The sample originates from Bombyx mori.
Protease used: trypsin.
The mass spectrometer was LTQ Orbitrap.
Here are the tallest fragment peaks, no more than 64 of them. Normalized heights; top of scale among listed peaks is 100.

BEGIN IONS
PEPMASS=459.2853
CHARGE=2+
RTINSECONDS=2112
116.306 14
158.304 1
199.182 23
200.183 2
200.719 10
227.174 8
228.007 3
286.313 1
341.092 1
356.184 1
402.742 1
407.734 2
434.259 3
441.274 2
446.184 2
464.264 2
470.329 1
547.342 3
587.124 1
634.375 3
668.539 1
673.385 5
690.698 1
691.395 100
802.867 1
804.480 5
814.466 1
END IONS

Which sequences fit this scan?
LLGSLSTVK (confident, 99%)

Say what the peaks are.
{"y4": 434.26, "y5": 547.34, "y6": 634.38, "y7": 691.40, "y8": 804.48, "y8++": 402.74, "b2": 227.17, "y7-H2O": 673.39, "a2": 199.18, "a2 M+1": 200.18}

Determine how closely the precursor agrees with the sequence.
Expected m/z 459.2869; deviation -3.6 ppm.

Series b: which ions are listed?
b2.

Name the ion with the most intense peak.
mz=691.395; ion=y7; description=the last 7 residues (GSLSTVK), charge 1+